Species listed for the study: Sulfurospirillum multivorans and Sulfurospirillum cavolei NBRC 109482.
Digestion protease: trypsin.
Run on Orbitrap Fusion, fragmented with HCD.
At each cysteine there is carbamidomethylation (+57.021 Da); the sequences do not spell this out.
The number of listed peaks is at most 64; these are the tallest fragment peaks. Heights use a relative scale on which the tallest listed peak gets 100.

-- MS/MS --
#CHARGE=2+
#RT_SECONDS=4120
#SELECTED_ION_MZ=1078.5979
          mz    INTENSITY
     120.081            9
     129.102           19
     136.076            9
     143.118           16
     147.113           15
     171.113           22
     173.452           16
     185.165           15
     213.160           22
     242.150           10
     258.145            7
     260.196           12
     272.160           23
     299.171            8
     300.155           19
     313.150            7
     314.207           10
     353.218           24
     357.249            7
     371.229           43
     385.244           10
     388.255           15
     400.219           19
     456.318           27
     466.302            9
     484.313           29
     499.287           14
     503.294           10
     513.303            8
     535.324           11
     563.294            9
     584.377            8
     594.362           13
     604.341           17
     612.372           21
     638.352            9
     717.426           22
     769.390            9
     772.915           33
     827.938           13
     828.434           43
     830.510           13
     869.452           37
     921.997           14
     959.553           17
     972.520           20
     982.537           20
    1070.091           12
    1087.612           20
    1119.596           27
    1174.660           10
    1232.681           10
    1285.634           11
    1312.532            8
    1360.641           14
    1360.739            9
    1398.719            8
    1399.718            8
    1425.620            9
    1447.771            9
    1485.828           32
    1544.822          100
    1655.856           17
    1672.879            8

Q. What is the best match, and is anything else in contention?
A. VLTGIQPSGALHIGNYFGAIK (near certain)

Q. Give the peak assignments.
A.
| m/z | ion |
|---|---|
| 147.113 | y1 |
| 260.196 | y2 |
| 388.255 | y4 |
| 535.324 | y5 |
| 869.452 | y8 |
| 982.537 | y9 |
| 1119.596 | y10 |
| 1232.681 | y11 |
| 1360.739 | y13 |
| 1447.771 | y14 |
| 1544.822 | y15 |
| 772.915 | y15++ |
| 1672.879 | y16 |
| 921.997 | y18++ |
| 972.520 | y19++ |
| 213.160 | b2 |
| 314.207 | b3 |
| 371.229 | b4 |
| 484.313 | b5 |
| 612.372 | b6 |
| 1174.660 | b12 |
| 129.102 | y1-H2O |
| 1655.856 | y16-NH3 |
| 827.938 | y16-H2O++ |
| 828.434 | y16-NH3++ |
| 353.218 | b4-H2O |
| 466.302 | b5-H2O |
| 594.362 | b6-H2O |
| 185.165 | a2 |
| 456.318 | a5 |
| 584.377 | a6 |
| 1070.091 | precursor-NH3++ |
| 143.118 | internal-GI-CO |
| 171.113 | internal-GI |
| 242.150 | internal-IQ |
| 272.160 | internal-LTG |
| 299.171 | internal-GIQ |
| 313.150 | internal-QPS |
| 385.244 | internal-LTGI |
| 400.219 | internal-TGIQ |
| 563.294 | internal-PSGALH |
| 120.081 | Imm-F |
| 136.076 | Imm-Y |

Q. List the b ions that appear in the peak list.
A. b2, b3, b4, b5, b6 and b12.

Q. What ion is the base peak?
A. m/z 1544.822 is due to y15, that is, the last 15 residues (PSGALHIGNYFGAIK), charge 1+.